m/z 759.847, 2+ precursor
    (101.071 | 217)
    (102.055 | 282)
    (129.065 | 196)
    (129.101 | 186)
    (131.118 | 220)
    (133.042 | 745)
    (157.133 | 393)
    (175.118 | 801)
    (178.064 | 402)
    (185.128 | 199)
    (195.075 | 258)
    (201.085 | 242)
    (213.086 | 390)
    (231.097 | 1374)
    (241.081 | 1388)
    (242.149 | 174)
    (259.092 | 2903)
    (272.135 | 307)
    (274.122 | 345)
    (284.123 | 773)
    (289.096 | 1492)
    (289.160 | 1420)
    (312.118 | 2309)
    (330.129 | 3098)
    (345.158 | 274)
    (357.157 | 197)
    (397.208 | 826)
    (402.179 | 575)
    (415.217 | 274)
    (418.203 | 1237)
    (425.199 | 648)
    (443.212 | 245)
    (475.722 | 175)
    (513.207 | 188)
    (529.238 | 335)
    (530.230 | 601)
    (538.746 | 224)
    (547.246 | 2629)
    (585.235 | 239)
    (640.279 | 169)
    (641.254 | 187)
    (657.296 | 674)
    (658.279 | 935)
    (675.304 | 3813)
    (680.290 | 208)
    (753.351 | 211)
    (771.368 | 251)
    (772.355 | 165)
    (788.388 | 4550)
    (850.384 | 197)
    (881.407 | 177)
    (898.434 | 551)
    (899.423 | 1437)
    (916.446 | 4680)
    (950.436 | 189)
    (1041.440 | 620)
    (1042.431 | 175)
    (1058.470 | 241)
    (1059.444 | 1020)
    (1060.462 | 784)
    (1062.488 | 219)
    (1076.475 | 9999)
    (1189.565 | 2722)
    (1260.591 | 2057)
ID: EEALC[Carbamidomethyl]QLQEENR (confidence 0.99)
Modified residues: carbamidomethylation on C5 | Chemical formula: C60H99N19O25S | Theoretical neutral mass: 1517.6780 Da | Explained intensity: 88% | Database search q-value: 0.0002 | Order not fixed by the main ion series: none
Assignments:
101.071 immonium Q
102.055 a1
133.042 immonium C(cam)
157.133 int AL-28
175.118 y1
185.128 int AL
201.085 int EA
231.097 a2
241.081 b2-18
242.149 int QL
259.092 b2
272.135 y2-17
274.122 int LC[Carbamidomethyl]
289.096 int C[Carbamidomethyl]Q
289.160 y2
312.118 b3-18
330.129 b3
345.158 int ALC[Carbamidomethyl]
402.179 int LC[Carbamidomethyl]Q
415.217 a4
418.203 y3
425.199 b4-18
443.212 b4
529.238 y4-18
538.746 y8^2
547.246 y4
585.235 b5-18
657.296 y5-18
658.279 y5-17
675.304 y5
771.368 y6-17
788.388 y6
898.434 y7-18
899.423 y7-17
916.446 y7
1058.470 y8-18
1059.444 y8-17
1076.475 y8
1189.565 y9
1260.591 y10

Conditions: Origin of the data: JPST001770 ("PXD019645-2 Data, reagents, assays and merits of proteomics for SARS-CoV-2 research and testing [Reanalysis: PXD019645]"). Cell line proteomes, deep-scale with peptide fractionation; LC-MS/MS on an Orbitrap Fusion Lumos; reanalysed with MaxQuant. The proteins had been digested by trypsin. The instrument in this experiment was Orbitrap Fusion Lumos.